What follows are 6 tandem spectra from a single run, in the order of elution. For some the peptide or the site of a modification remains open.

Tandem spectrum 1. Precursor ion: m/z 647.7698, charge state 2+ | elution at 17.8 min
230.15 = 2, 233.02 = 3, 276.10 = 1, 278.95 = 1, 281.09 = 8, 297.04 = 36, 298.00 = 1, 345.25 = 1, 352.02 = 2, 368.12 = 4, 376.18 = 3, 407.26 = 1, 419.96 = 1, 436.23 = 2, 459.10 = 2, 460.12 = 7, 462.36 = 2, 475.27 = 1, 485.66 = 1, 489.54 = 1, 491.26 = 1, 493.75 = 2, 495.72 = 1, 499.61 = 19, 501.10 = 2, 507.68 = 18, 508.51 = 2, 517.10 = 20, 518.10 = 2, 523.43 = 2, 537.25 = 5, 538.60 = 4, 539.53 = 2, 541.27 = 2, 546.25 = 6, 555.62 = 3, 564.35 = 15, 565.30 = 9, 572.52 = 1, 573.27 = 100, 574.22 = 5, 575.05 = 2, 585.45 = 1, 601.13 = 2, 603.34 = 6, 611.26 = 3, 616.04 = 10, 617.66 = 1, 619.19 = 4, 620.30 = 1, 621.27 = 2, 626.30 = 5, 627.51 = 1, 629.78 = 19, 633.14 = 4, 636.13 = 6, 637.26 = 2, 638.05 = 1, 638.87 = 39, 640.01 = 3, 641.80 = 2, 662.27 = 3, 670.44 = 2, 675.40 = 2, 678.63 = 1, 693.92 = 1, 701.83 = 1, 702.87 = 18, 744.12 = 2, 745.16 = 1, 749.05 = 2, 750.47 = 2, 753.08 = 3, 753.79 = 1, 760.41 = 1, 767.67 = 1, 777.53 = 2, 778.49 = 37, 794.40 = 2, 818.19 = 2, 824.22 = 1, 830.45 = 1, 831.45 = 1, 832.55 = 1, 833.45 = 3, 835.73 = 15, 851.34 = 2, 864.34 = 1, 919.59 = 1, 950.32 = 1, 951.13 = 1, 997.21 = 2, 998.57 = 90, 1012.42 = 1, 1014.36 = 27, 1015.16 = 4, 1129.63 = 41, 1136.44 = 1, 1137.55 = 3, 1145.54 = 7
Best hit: (tmt)-DNSTMGYM(ox)M
Estimated confidence: 85%
Other possibilities: (tmt)-DNSTMGYMM(ox), probability 15%
Fragment annotation under the best match: y2 = 297.04, b2 = 459.10, y3 = 460.12, y4 = 517.10, y4 iso1 = 518.10, b3 = 546.25, precursor-H2O^2 = 638.87, b5 = 778.49, b7 = 998.57, b8 = 1145.54

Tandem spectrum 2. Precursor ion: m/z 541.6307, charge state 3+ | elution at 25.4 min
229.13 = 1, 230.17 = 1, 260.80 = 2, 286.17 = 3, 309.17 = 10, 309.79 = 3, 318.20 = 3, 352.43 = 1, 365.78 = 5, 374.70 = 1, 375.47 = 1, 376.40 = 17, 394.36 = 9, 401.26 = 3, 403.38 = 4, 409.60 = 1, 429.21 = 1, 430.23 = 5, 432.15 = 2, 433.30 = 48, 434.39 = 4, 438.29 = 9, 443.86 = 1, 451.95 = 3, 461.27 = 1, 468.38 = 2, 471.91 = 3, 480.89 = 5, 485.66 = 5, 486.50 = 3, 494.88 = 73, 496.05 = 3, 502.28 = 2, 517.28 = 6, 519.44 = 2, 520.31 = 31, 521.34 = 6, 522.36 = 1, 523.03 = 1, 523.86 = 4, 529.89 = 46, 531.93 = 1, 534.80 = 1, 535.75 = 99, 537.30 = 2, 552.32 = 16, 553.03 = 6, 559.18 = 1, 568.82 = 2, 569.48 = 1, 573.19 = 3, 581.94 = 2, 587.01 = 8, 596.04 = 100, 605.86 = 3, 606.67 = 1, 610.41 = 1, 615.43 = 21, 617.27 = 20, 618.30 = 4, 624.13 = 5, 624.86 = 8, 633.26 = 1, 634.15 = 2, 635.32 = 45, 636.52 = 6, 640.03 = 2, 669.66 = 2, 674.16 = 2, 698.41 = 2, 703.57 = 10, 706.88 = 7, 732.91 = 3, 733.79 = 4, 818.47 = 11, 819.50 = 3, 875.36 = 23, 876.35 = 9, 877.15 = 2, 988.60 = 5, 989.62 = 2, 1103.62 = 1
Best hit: (tmt)-SISWDGLDSGK(tmt)
Estimated confidence: 99%
Fragment annotation: y3^2 = 260.80, y4^2 = 318.20, y1 = 376.40, y6-H2O^2 = 394.36, y6^2 = 403.38, b2 = 430.23, y2 = 433.30, y2 iso1 = 434.39, b6^2 = 438.29, b7^2 = 494.88, y3-H2O = 502.28, b3 = 517.28, y3 = 520.31, y3 iso1 = 521.34, precursor-H2O^3 = 535.75, b8^2 = 552.32, b9-H2O^2 = 587.01, b9^2 = 596.04, b10-H2O^2 = 615.43, y4-H2O = 617.27, y4 = 635.32, y4 iso1 = 636.52, b4 = 703.57, b5 = 818.47, b5 iso1 = 819.50, b6 = 875.36, b6 iso1 = 876.35, b7 = 988.60, b7 iso1 = 989.62

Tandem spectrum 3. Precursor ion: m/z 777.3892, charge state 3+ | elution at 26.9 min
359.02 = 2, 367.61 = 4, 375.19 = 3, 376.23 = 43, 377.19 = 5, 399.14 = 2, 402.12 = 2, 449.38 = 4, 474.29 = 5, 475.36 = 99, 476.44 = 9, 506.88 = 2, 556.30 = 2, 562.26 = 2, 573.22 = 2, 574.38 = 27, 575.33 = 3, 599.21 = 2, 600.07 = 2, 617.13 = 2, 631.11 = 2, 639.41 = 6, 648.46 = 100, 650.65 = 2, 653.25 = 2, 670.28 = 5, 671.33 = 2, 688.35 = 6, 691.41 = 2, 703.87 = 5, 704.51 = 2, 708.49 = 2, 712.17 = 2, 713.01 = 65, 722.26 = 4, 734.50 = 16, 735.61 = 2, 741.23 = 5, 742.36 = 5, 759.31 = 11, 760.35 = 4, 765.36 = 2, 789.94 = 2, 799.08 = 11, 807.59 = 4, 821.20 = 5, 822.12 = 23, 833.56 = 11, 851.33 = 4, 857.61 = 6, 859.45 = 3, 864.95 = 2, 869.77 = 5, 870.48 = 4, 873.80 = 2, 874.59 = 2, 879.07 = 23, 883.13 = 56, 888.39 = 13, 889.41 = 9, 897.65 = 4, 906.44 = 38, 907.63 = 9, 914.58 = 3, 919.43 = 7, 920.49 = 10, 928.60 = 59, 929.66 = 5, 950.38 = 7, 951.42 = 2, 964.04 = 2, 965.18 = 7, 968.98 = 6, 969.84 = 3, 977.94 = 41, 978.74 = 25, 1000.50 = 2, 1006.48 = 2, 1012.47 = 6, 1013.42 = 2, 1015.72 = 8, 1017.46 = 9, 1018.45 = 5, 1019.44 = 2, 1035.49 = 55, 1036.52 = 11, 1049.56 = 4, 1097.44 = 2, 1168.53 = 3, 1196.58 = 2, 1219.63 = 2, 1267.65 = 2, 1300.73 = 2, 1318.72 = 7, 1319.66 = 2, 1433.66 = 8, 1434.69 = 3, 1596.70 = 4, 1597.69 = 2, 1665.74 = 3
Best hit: NSVTGGTAAFEPSVDYC(cam)VVK(tmt)
Estimated confidence: 99%
Fragment annotation: y1 = 376.23, y1 iso1 = 377.19, b4 = 402.12, y5^2 = 449.38, y2 = 475.36, y2 iso1 = 476.44, y3 = 574.38, y3 iso1 = 575.33, y9^2 = 648.46, b8-H2O = 670.28, b8 = 688.35, y10-H2O^2 = 703.87, y10^2 = 713.01, y4 = 734.50, y4 iso1 = 735.61, b9-NH3 = 742.36, b9 = 759.31, b9 iso1 = 760.35, b16-H2O^2 = 789.94, b16^2 = 799.08, y12^2 = 822.12, y13^2 = 857.61, b17^2 = 879.07, b10-H2O = 888.39, b10-H2O iso1 = 889.41, y5 = 897.65, b10 = 906.44, b10 iso1 = 907.63, b18-H2O^2 = 919.43, b18^2 = 928.60, y16^2 = 965.18, b19-H2O^2 = 968.98, b19^2 = 977.94, y6 = 1012.47, y6 iso1 = 1013.42, y17^2 = 1015.72, b11-H2O = 1017.46, b11 = 1035.49, b11 iso1 = 1036.52, b13 = 1219.63, b14 = 1318.72, b14 iso1 = 1319.66, b15 = 1433.66, b15 iso1 = 1434.69, b16 = 1596.70, b16 iso1 = 1597.69

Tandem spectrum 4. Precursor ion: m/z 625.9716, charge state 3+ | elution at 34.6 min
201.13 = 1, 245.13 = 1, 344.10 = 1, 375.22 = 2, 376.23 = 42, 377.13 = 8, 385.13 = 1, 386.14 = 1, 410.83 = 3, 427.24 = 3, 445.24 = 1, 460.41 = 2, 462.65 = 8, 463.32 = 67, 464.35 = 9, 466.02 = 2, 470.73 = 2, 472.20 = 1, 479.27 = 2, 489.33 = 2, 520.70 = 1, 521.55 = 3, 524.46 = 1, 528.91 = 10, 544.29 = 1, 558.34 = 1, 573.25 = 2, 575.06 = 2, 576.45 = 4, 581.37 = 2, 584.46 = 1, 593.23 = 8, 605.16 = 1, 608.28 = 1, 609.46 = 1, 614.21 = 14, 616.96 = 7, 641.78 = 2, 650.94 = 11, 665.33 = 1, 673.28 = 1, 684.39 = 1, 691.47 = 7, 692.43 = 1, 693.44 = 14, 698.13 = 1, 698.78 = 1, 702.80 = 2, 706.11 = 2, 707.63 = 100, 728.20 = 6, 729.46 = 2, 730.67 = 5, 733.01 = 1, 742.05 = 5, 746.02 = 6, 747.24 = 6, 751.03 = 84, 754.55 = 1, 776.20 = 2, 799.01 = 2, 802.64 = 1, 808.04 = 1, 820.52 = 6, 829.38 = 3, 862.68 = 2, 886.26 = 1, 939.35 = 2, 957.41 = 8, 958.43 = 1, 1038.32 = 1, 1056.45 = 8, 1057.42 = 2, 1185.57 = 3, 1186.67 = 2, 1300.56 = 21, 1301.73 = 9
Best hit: TC(cam)GFDFTGAVEDISK(tmt)
Estimated confidence: 99%
Fragment annotation: y1 = 376.23, y1 iso1 = 377.13, y5^2 = 410.83, y6^2 = 460.41, y2 = 463.32, y2 iso1 = 464.35, b9^2 = 479.27, b10^2 = 528.91, y3 = 576.45, b5 = 581.37, b11^2 = 593.23, b12-H2O^2 = 641.78, b12^2 = 650.94, y4 = 691.47, y4 iso1 = 692.43, b13^2 = 707.63, b6 = 728.20, b14-H2O^2 = 742.05, b14^2 = 751.03, y5 = 820.52, b7 = 829.38, b9 = 957.41, b9 iso1 = 958.43, b10 = 1056.45, b10 iso1 = 1057.42, b11 = 1185.57, b11 iso1 = 1186.67, b12 = 1300.56, b12 iso1 = 1301.73

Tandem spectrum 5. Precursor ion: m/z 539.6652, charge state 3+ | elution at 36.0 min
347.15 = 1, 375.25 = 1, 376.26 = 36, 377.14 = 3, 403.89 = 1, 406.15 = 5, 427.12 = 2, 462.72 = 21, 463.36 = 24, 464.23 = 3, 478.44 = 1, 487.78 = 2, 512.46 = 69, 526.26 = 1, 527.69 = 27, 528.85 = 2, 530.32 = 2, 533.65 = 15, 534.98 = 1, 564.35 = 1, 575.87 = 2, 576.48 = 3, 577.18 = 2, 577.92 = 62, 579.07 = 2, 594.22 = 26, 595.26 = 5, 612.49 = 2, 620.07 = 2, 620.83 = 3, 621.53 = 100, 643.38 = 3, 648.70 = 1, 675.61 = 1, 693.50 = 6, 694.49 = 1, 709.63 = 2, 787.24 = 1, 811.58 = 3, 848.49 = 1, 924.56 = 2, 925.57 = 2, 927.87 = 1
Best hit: (tmt)-AASALPALVMSK(tmt)
Estimated confidence: 99%
Fragment annotation: y1 = 376.26, y1 iso1 = 377.14, b8^2 = 462.72, y2 = 463.36, y2 iso1 = 464.23, y7^2 = 487.78, b9^2 = 512.46, precursor-H2O^3 = 533.65, y3-H2O = 576.48, b10^2 = 577.92, y3 = 594.22, y3 iso1 = 595.26, b11^2 = 621.53, b5 = 643.38, y4 = 693.50, y4 iso1 = 694.49, b7 = 811.58

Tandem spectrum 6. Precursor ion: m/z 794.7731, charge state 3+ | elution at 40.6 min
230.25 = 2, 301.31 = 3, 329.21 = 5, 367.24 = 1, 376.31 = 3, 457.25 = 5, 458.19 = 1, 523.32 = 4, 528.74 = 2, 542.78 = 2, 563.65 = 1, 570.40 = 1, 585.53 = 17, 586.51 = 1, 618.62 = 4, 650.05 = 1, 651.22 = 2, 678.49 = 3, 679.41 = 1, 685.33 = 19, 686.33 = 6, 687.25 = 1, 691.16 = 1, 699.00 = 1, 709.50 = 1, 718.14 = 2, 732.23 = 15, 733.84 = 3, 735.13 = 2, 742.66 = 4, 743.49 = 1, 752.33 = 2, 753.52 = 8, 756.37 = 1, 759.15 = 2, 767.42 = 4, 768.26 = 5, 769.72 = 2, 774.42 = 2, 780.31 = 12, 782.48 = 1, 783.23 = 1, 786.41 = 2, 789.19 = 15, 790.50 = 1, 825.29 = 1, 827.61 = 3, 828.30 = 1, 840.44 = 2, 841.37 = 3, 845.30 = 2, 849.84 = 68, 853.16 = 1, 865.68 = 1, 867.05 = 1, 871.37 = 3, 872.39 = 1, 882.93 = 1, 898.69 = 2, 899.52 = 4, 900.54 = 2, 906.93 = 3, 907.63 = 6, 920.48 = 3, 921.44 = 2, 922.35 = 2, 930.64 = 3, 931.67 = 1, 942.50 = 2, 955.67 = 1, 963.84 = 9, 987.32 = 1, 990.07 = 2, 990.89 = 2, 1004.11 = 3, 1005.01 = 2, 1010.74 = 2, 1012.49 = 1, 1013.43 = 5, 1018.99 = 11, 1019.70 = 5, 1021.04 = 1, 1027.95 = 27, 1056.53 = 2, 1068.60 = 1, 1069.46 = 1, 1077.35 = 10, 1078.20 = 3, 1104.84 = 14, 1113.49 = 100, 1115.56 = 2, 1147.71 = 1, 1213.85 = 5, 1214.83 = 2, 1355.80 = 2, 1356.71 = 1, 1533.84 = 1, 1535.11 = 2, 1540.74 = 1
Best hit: unassigned

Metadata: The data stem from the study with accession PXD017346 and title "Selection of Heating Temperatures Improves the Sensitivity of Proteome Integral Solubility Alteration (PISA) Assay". Sample organism: Homo sapiens. Protein digestion was performed with trypsin. The measurements used Orbitrap Fusion as the mass spectrometer and CID for fragmentation. The fragment scans are low resolution (about ±0.5 m/z).